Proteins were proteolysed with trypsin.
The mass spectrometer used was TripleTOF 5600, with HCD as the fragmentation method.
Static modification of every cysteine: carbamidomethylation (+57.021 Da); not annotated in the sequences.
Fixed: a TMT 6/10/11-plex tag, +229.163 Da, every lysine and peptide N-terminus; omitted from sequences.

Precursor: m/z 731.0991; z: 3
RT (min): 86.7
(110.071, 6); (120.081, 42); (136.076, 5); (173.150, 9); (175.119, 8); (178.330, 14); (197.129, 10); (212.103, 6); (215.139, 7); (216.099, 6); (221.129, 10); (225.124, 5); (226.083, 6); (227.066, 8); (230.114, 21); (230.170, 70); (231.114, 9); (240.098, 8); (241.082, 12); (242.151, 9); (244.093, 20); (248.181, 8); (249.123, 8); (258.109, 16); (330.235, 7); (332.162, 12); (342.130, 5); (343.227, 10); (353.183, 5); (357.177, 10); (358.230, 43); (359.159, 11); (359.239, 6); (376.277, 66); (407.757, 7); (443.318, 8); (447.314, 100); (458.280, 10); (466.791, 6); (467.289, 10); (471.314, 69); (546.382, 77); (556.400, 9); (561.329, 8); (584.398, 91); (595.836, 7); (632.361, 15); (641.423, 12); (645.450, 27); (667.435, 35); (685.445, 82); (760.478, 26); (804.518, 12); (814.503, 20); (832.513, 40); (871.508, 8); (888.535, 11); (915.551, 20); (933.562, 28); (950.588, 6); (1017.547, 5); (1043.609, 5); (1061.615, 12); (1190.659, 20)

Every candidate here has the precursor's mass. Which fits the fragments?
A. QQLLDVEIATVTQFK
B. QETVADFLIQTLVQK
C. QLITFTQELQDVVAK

Pick C, QLITFTQELQDVVAK.

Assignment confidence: 0.99
Assignments: 447.314 y2+; 584.398 b3+; 685.445 b4+; 546.382 y3+; 230.170 cleaved tag; 471.314 b2+; 376.277 y1+; 358.230 b1+; 120.081 imm(F); 832.513 b5+; 667.435 b4-H2O+; 933.562 b6+; 645.450 y4+; 760.478 y5+; 230.114 internal-TQ; 915.551 b6-H2O+; 244.093 internal-QD; 1190.659 b8+; 814.503 b5-H2O+; 258.109 internal-QE; 804.518 a5+; 1061.615 b7+; 359.159 internal-TQE; 888.535 y6+; 221.129 internal-TF-CO; 357.177 internal-LQD; 197.129 internal-IT-H2O; 231.114 internal-TF-H2O; 556.400 a3+; 242.151 internal-LQ; 871.508 y6-NH3+; 443.318 a2+; 249.123 internal-TF; 240.098 internal-QE-H2O; 330.235 a1+; 215.139 internal-IT; 216.099 internal-QD-CO; 212.103 internal-TQ-H2O; 1043.609 b7-H2O+